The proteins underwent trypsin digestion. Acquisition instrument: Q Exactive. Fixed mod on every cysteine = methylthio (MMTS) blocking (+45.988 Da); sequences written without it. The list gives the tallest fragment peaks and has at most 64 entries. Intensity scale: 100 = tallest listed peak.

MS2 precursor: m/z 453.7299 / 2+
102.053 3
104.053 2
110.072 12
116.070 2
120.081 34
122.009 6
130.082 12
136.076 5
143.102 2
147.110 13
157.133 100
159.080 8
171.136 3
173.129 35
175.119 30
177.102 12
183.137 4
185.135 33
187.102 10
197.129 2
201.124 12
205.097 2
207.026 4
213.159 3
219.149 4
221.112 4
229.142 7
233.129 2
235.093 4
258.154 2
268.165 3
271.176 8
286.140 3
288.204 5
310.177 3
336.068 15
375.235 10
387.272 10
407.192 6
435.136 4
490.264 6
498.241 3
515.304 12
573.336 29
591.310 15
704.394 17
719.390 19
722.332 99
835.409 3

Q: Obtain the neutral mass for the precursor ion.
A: Taking the proton mass 1.00728 off the m/z and then multiplying by 2 gives 905.445 Da.

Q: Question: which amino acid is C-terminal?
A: That is arginine (R).

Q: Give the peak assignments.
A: y1 +R (175.12); y2 +L (288.20); y3 +V (387.27); y5 +GE (573.34); y6 +C (722.33); y2-NH3 (271.18); a2 (157.13); int(CG) (207.03); int(VL) (213.16); int(GEV) (286.14); int(CGE) (336.07); int(CGEV) (435.14)

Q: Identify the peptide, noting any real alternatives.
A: ALCGEVLR [secure]
Further peaks fit a co-eluting peptide: SLLTDLSR, charge 2, m/z 452.76; its peaks: b2 (201.12); y3 (375.24); y4 (490.26); y5 (591.31); y6 (704.39)